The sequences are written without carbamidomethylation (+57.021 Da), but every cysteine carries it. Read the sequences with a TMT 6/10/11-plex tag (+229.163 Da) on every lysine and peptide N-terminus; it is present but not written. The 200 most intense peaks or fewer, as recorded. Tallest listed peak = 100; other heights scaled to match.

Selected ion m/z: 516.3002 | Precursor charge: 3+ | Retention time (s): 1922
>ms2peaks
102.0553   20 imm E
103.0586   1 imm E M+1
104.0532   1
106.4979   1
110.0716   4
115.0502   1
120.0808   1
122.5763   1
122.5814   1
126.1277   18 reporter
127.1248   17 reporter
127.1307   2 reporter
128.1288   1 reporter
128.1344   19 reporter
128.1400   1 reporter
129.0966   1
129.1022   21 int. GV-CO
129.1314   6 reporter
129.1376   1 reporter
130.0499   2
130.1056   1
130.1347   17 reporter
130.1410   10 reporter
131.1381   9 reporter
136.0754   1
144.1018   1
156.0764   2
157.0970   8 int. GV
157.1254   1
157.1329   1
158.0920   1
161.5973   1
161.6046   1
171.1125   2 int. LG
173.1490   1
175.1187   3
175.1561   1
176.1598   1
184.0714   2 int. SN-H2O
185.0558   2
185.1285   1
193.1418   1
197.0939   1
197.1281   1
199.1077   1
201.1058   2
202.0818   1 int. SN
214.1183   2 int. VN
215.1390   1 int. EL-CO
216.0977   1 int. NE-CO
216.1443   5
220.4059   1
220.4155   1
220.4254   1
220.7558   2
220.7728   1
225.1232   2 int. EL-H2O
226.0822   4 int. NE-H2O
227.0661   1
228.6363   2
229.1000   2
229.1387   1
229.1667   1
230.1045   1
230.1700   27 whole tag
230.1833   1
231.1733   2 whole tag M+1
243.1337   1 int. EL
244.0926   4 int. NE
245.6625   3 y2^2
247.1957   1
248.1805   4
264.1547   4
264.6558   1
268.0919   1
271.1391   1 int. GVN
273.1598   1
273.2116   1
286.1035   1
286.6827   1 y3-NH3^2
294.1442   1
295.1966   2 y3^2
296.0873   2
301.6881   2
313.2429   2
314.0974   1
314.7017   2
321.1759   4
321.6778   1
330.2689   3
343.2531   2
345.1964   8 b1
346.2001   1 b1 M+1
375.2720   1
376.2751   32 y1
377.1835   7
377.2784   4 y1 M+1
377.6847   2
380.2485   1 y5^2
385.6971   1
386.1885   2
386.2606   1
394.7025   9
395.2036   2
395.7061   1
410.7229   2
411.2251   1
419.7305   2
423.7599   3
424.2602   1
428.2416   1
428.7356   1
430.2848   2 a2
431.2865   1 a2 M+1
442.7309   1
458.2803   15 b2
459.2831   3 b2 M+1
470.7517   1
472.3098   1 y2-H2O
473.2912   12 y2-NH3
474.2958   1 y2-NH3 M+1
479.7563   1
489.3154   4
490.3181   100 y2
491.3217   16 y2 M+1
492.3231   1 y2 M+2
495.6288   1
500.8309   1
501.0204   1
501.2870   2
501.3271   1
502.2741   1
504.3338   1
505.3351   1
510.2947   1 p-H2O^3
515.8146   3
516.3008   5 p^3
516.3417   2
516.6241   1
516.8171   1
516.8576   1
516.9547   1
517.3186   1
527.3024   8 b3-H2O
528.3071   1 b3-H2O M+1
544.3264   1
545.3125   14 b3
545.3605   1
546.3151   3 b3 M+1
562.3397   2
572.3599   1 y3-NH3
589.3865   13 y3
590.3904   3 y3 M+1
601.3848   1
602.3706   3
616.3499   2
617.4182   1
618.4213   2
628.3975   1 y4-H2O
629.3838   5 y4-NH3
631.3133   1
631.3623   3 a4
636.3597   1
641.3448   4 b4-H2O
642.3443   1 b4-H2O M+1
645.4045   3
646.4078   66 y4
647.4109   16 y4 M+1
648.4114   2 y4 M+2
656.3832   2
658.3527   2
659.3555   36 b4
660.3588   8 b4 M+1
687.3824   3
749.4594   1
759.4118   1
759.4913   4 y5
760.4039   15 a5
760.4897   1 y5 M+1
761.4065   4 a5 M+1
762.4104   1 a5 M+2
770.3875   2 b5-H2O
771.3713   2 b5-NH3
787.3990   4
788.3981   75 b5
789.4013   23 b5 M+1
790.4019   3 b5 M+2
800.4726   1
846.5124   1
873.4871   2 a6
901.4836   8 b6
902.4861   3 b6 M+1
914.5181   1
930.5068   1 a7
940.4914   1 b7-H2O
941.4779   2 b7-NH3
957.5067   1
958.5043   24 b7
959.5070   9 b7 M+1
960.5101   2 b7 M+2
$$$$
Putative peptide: DLSNELGVNK
Match confidence: 99%
Runners-up: none close
Molecular formula: C61[13C]8H117N15[15N]2O22
Calculated mass: 1545.8768 Da
Intensity explained: 80%
From protein: Translation initiation factor IF-2 (infB, A0A6P1ZGM7)
Residues: 7-16
Taxon: Oceanidesulfovibrio marinus
Order not shown by the fragments: none

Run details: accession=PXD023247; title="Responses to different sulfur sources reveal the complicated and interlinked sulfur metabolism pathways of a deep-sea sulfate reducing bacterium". The biological material was derived from Oceanidesulfovibrio marinus. Proteins were digested with trypsin. Setup: Q Exactive Plus, HCD.